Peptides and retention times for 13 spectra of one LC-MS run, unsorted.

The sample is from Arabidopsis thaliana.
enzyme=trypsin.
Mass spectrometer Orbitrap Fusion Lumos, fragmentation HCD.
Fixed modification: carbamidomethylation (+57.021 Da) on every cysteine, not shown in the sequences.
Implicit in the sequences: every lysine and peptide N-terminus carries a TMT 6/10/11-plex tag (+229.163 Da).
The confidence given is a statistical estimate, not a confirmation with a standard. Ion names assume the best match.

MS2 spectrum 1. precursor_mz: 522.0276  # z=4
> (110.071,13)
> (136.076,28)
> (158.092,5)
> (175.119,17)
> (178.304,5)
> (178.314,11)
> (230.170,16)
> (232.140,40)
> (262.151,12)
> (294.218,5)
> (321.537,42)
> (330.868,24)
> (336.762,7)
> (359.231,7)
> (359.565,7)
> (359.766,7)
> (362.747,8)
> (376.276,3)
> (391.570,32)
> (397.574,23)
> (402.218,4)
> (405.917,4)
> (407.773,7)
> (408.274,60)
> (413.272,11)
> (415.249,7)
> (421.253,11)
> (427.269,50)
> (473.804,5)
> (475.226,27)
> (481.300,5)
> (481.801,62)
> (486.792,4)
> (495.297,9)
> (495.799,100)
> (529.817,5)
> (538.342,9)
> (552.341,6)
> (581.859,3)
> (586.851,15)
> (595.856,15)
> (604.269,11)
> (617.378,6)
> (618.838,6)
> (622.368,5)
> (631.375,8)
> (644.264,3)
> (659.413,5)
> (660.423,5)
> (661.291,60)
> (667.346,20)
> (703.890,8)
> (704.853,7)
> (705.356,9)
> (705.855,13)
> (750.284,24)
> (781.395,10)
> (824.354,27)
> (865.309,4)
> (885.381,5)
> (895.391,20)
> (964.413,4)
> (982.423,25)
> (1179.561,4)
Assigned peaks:
y1 175.119
y4 475.226
y5 604.269
y6 661.291
y7 824.354
y8 895.391
y9 982.423
b2++ 362.747
b3++ 427.269
b4++ 495.799
b4+++ 330.868
b5++ 552.341
b6++ 595.856
b6+++ 397.574
b7++ 631.375
b7+++ 421.253
y1-NH3 158.092
y6-NH3 644.264
y9-H2O 964.413
b4-H2O++ 486.792
b6-H2O++ 586.851
b7-H2O++ 622.368
Imm-H 110.071
Imm-Y 136.076
intact tag 230.170
Candidate: HKEHISAYGEGNER
Match confidence: high
Competing matches: none
Retention time: 17.6 min

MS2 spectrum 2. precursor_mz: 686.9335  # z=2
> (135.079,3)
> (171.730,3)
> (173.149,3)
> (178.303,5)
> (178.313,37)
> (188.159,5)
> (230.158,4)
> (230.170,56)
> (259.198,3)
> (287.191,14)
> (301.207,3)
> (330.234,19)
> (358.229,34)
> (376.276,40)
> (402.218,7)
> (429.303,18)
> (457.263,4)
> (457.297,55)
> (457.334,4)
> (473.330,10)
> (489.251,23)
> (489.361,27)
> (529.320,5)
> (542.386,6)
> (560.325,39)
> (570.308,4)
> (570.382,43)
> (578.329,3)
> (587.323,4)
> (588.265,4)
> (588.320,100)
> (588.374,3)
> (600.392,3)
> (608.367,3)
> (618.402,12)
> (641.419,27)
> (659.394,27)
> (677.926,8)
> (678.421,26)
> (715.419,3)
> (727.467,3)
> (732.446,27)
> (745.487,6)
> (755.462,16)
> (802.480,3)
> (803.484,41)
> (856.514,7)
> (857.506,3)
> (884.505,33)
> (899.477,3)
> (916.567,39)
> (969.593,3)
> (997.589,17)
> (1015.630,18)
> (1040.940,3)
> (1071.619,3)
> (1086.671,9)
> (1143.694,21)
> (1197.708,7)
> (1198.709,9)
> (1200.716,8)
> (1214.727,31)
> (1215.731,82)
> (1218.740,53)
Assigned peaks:
y1 376.276
y2 489.361
y3 618.402
y4 732.446
y5 803.484
y6 916.567
y7 1015.630
y8 1086.671
b1 287.191
b2 358.229
b3 457.297
b4 570.382
b5 641.419
b6 755.462
b7 884.505
b8 997.589
y3-H2O 600.392
y4-NH3 715.419
a1 259.198
a2 330.234
a3 429.303
a4 542.386
a6 727.467
a7 856.514
a8 969.593
parent-H2O++ 677.926
parent-NH3++ 678.421
intact tag 230.170
Candidate: GAVLANELK
Match confidence: high
Competing matches: none
Retention time: 58.4 min

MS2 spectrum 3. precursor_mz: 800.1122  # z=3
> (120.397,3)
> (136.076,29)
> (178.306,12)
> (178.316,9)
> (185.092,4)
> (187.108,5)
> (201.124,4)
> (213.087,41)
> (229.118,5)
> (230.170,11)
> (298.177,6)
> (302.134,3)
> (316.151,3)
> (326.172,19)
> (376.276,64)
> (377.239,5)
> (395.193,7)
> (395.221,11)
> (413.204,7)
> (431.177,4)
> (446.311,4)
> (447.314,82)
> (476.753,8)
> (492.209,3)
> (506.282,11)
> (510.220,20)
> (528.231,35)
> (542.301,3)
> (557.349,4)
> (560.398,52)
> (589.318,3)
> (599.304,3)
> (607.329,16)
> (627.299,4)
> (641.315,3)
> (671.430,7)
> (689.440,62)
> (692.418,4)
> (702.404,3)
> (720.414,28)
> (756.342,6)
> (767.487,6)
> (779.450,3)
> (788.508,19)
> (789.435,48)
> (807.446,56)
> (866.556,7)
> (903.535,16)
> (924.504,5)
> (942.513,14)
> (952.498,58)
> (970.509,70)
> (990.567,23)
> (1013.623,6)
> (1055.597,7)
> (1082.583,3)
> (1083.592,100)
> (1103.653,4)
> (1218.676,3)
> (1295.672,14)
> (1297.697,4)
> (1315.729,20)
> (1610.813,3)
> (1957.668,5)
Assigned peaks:
y1 376.276
y2 447.314
y3 560.398
y4 689.440
y5 788.508
y6 903.535
y7 990.567
y8 1103.653
y9 1218.676
y10 1315.729
b1 377.239
b2 506.282
b3 607.329
b4 720.414
b5 807.446
b6 970.509
b7 1083.592
b9 1295.672
b12 1610.813
y4-H2O 671.430
b3-H2O 589.318
b4-H2O 702.404
b5-H2O 789.435
b6-H2O 952.498
a4 692.418
a5 779.450
a6 942.513
a7 1055.597
internal-PD-CO 185.092
internal-LS 201.124
internal-PD 213.087
internal-DL 229.118
internal-SDV 302.134
internal-DLS 316.151
internal-LPD 326.172
internal-PDLS 413.204
internal-DLSD 431.177
internal-PDLSD 528.231
internal-PDLSDV 627.299
Imm-Y 136.076
intact tag 230.170
Candidate: FETLSYLPDLSDVELAK
Match confidence: high
Competing matches: none
Retention time: 106.8 min

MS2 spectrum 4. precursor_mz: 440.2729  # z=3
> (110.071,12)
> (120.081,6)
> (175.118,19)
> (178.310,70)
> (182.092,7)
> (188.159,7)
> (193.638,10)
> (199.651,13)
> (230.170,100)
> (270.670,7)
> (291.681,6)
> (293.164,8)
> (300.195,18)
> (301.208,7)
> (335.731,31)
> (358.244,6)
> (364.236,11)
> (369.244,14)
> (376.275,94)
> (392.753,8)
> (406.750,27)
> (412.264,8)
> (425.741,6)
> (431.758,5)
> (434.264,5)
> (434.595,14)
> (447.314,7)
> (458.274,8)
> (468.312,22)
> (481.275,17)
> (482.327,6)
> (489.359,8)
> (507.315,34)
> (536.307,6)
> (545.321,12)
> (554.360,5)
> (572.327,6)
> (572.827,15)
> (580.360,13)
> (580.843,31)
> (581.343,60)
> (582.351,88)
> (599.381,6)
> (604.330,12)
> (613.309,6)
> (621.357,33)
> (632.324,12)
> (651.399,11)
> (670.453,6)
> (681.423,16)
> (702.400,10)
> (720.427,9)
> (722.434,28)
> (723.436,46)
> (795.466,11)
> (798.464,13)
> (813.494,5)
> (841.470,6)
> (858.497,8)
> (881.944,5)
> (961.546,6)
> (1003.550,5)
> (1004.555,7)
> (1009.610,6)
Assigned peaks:
y1 376.275
y2 507.315
y3 621.357
y4 720.427
b1++ 193.638
b3 599.381
b3++ 300.195
b5++ 406.750
y3-NH3 604.330
b2-NH3 468.312
b3-NH3 582.351
b3-NH3++ 291.681
b4-NH3 681.423
b5-NH3 795.466
parent-H2O+++ 434.264
parent-NH3+++ 434.595
intact tag 230.170
Candidate: RVNVNMK
Match confidence: high
Competing matches: none
Retention time: 30.8 min

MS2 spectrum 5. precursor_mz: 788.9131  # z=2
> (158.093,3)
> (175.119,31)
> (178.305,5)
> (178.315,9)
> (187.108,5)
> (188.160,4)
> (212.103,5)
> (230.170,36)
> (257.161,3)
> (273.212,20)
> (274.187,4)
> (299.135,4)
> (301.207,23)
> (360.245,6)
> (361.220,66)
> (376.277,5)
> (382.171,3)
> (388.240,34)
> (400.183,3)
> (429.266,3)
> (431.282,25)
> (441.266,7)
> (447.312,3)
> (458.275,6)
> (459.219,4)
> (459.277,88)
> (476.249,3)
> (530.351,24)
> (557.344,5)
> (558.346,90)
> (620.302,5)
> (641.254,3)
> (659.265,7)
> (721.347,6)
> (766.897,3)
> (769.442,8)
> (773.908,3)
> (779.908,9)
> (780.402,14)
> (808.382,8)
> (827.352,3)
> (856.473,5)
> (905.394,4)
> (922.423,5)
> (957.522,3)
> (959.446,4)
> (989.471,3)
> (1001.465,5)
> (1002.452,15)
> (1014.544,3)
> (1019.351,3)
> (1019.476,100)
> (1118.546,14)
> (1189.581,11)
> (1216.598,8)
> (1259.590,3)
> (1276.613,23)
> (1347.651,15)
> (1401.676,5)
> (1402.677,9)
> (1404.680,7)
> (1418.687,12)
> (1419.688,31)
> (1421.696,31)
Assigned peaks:
y1 175.119
y2 274.187
y3 361.220
y4 476.249
y6 620.302
y7 721.347
y8 808.382
y9 922.423
y10 1019.476
y11 1118.546
y12 1189.581
y13 1276.613
b1 301.207
b2 388.240
b3 459.277
b4 558.346
b6 769.442
b7 856.473
b8 957.522
b9 1014.544
b11 1216.598
y1-NH3 158.093
y2-NH3 257.161
y4-NH3 459.219
y9-NH3 905.394
y10-H2O 1001.465
y10-NH3 1002.452
y13-NH3 1259.590
b3-H2O 441.266
a1 273.212
a2 360.245
a3 431.282
a4 530.351
parent-H2O++ 779.908
parent-NH3++ 780.402
internal-SV 187.108
internal-PN 212.103
internal-PNS 299.135
internal-PNST 400.183
intact tag 230.170
Candidate: ASAVPNSTGSDSVR
Match confidence: high
Competing matches: none
Retention time: 22.1 min

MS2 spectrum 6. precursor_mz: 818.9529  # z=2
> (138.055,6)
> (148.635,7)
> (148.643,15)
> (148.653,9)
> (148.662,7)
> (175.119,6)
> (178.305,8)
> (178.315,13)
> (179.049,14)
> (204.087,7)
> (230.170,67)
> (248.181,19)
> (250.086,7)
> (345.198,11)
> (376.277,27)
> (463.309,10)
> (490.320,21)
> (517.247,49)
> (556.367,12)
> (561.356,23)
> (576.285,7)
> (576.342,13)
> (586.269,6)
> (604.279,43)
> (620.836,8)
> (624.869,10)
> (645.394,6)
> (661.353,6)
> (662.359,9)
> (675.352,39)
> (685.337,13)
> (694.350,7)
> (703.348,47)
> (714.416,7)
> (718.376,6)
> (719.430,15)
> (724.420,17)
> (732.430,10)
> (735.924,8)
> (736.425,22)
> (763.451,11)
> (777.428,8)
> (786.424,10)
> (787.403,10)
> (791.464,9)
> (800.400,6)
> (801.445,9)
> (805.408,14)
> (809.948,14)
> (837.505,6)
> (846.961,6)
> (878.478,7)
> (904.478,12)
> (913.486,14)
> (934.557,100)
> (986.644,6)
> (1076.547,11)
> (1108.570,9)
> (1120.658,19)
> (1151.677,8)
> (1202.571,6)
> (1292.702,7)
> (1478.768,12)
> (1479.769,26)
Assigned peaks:
y1 376.277
y2 490.320
y3 561.356
y4 724.420
y5 837.505
y6 934.557
y8 1120.658
y10 1292.702
b1 345.198
b3 517.247
b4 604.279
b5 703.348
b6 800.400
b7 913.486
b8 1076.547
b4-H2O 586.269
b5-H2O 685.337
a4 576.285
a5 675.352
parent-H2O++ 809.948
intact tag 230.170
Candidate: DGDSVPLYANK
Match confidence: high
Competing matches: none
Retention time: 52.0 min

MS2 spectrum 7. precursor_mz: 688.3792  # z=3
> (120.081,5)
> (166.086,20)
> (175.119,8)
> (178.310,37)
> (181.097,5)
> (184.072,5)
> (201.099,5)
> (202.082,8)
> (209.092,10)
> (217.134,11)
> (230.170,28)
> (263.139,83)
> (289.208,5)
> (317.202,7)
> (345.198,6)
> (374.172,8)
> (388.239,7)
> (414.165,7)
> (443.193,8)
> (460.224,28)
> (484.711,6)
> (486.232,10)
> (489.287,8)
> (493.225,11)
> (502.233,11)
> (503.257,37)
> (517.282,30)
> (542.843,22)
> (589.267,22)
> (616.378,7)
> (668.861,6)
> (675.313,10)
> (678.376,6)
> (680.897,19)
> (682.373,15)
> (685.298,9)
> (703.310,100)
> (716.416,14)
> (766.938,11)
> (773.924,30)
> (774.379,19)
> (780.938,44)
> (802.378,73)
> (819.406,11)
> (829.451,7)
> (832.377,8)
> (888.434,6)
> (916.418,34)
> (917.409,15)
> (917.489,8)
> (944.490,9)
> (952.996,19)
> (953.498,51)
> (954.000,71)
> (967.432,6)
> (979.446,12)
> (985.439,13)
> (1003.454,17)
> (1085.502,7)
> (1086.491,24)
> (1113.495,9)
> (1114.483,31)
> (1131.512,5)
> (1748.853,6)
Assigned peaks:
y1 175.119
y5 503.257
y8 832.377
y9 979.446
y10++ 668.861
y12++ 773.924
b1 317.202
b2 388.239
b3 517.282
b6++ 542.843
b7++ 616.378
b8++ 680.897
b9++ 716.416
b10++ 780.938
y5-NH3 486.232
a1 289.208
a3 489.287
parent-H2O+++ 682.373
Imm-F 120.081
intact tag 230.170
Candidate: SAEPIKFEAEPSSGR
Match confidence: high
Competing matches: none
Retention time: 47.3 min

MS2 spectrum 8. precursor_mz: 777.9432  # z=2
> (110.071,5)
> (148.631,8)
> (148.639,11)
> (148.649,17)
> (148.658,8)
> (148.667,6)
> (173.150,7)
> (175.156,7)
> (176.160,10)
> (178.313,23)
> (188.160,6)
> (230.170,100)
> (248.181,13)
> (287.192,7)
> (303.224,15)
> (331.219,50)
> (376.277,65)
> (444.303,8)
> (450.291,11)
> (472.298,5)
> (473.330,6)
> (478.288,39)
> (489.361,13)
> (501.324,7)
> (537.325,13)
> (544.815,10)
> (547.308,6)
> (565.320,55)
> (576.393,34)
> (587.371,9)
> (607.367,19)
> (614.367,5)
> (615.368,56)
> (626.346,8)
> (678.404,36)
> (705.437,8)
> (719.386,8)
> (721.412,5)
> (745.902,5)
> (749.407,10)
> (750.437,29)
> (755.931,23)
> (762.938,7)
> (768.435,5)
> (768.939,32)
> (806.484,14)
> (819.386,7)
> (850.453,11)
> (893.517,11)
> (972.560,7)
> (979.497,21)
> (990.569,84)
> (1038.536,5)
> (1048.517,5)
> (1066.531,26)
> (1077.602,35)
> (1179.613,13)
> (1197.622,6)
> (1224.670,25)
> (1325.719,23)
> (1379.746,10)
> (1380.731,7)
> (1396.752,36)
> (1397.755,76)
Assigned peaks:
y1 376.277
y2 489.361
y3 576.393
y4 705.437
y5 806.484
y6 893.517
y7 990.569
y8 1077.602
y9 1224.670
b1 331.219
b2 478.288
b3 565.320
b5 749.407
b6 850.453
b7 979.497
b8 1066.531
b9 1179.613
y7-H2O 972.560
b3-H2O 547.308
b8-H2O 1048.517
a1 303.224
a2 450.291
a3 537.325
a5 721.412
a8 1038.536
parent-H2O++ 768.939
intact tag 230.170
Candidate: TFSPSTESLK
Match confidence: high
Competing matches: none
Retention time: 56.3 min

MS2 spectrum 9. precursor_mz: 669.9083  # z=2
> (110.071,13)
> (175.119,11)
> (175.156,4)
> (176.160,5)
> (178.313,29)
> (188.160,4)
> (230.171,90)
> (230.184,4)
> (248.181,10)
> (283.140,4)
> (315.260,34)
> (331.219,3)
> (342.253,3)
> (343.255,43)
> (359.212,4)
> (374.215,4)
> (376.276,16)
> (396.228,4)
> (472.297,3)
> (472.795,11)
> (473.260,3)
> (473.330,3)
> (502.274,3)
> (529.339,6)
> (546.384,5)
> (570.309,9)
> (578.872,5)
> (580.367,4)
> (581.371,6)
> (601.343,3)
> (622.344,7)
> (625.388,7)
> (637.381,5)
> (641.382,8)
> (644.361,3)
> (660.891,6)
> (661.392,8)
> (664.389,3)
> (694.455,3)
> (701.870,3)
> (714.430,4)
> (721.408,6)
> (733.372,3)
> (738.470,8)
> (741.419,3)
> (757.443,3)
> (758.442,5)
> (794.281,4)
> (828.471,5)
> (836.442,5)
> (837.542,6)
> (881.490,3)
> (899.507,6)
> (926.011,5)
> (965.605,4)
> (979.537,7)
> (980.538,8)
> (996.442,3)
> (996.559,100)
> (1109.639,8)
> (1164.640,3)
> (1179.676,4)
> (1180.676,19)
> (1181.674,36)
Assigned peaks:
y1 175.119
y3 374.215
y4 502.274
y5 601.343
y6 714.430
y7 828.471
y8 899.507
y9 996.559
b1 343.255
b4 625.388
b5 738.470
b6 837.542
b7 965.605
y9-NH3 979.537
a1 315.260
parent-NH3++ 661.392
internal-PAN 283.140
internal-PANL 396.228
intact tag 230.171
y9-NH3 M+1 980.538
Candidate: LPANLVQAQR
Match confidence: high
Competing matches: none
Retention time: 55.7 min

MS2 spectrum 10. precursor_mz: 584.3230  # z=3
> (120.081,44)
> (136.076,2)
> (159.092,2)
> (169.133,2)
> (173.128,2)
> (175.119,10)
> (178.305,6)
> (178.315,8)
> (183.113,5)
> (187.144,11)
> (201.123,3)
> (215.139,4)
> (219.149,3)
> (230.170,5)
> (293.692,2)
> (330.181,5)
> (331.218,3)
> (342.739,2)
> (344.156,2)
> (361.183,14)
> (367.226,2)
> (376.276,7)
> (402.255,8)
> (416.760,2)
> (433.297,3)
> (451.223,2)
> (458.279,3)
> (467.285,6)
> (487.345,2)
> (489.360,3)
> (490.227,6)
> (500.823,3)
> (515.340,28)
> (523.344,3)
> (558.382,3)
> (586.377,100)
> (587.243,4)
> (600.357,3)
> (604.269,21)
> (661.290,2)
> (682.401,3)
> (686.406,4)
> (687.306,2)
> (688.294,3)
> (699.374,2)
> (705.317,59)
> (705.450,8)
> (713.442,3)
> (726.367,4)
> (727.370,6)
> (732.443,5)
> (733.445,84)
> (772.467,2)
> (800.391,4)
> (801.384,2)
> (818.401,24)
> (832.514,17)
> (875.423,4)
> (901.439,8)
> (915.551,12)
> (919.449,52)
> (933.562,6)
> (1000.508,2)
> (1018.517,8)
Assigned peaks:
y1 175.119
y3 361.183
y4 490.227
y5 604.269
y6 705.317
y7 818.401
y8 919.449
y9 1018.517
b1 331.218
b2 402.255
b3 515.340
b4 586.377
b5 733.445
b6 832.514
b7 933.562
y3-NH3 344.156
y5-NH3 587.243
y6-H2O 687.306
y6-NH3 688.294
y7-H2O 800.391
y8-H2O 901.439
y8-H2O++ 451.223
y9-H2O 1000.508
b7-H2O 915.551
a3 487.345
a4 558.382
a5 705.450
internal-VT-CO 173.128
internal-VT-H2O 183.113
internal-TL-CO 187.144
internal-VT 201.123
internal-TL 215.139
Imm-F 120.081
intact tag 230.170
Candidate: TALAFVTLTNEGER
Match confidence: high
Competing matches: none
Retention time: 86.0 min

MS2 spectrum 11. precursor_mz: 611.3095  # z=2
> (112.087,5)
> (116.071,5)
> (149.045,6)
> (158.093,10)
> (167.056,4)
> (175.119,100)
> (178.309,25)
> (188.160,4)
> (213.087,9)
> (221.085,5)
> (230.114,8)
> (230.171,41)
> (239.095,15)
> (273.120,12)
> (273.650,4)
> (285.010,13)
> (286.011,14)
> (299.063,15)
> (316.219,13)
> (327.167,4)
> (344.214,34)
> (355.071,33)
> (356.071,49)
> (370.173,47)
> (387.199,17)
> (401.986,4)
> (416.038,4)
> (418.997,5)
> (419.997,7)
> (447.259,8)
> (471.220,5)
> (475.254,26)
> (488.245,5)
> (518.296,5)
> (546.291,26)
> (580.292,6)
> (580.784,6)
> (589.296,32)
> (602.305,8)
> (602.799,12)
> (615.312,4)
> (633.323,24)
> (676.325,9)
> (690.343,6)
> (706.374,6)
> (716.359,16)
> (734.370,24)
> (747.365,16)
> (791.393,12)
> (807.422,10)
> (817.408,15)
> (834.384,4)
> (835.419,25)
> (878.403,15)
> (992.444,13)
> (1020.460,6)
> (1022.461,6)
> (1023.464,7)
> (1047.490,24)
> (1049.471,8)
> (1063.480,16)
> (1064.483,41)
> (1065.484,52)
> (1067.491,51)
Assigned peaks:
y1 175.119
y3 387.199
y4 488.245
y5 589.296
y6 676.325
y7 747.365
y8 878.403
b1 344.214
b2 475.254
b3 546.291
b4 633.323
b5 734.370
b6 835.419
b8 1047.490
y1-NH3 158.093
y2-NH3 273.120
y3-NH3 370.173
y4-NH3 471.220
b4-H2O 615.312
b5-H2O 716.359
b6-H2O 817.408
a1 316.219
a2 447.259
a3 518.296
a5 706.374
a6 807.422
parent-H2O++ 602.305
parent-NH3++ 602.799
internal-PD 213.087
Imm-R-NH3 112.087
intact tag 230.171
Candidate: NMASTTPDR
Match confidence: high
Competing matches: none
Retention time: 14.2 min

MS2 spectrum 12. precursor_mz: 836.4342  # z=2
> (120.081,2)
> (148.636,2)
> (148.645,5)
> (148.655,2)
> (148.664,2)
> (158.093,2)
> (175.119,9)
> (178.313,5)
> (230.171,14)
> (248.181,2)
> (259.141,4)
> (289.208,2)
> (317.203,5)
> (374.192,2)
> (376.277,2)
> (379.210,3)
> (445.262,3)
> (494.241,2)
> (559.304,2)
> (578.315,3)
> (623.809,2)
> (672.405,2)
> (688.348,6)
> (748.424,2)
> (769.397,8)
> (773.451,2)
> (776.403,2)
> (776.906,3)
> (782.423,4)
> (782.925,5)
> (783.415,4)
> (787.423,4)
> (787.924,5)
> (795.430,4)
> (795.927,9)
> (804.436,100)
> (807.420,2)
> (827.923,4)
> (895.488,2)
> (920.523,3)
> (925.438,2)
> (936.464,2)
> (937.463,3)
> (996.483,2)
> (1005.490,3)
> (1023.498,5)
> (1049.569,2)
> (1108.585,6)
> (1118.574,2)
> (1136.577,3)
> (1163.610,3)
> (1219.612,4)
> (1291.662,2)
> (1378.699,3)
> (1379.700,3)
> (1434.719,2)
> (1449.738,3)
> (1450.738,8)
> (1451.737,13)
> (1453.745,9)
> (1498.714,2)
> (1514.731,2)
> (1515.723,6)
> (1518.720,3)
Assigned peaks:
y1 175.119
b1 317.203
b2 445.262
b3 559.304
b4 688.348
b6 936.464
b7 1023.498
b8 1136.577
y1-NH3 158.093
y2-NH3 259.141
y6-CH4SO 672.405
y7-CH4SO 773.451
y8-CH4SO 920.523
y9-CH4SO 1049.569
y10-CH4SO 1163.610
y11-CH4SO 1291.662
b7-H2O 1005.490
b8-H2O 1118.574
b9-CH4SO 1219.612
b10-H2O 1378.699
a1 289.208
a8 1108.585
parent-CH4SO++ 804.436
parent-NH3++ 827.923
Imm-F 120.081
intact tag 230.171
b10-H2O M+1 1379.700
Candidate: SQNEFTSIM[+15.9949]LTR
Match confidence: high
Competing matches: none
Retention time: 63.1 min

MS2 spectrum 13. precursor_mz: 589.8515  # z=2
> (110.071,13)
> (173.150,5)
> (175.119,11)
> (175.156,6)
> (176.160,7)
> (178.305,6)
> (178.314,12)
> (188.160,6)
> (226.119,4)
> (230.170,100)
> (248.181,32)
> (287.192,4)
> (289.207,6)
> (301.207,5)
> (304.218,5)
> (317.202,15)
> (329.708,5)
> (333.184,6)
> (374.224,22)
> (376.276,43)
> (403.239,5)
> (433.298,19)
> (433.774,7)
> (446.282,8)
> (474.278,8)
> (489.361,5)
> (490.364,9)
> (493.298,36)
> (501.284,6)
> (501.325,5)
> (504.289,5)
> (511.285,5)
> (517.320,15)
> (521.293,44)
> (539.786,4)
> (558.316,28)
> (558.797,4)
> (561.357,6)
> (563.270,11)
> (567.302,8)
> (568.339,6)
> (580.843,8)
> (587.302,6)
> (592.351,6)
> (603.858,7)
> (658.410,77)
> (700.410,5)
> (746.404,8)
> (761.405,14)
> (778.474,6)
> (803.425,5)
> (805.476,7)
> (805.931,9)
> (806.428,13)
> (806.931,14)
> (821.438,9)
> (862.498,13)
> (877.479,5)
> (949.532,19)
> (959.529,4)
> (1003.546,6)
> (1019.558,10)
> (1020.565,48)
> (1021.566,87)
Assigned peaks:
y1 376.276
y2 433.298
y3 561.357
y4 658.410
y4++ 329.708
y5 805.476
y5++ 403.239
y6 862.498
b1 317.202
b2 374.224
b3 521.293
b5 746.404
b6 803.425
a1 289.207
a3 493.298
parent-H2O++ 580.843
intact tag 230.170
Candidate: SGFPQGK
Match confidence: high
Competing matches: none
Retention time: 32.7 min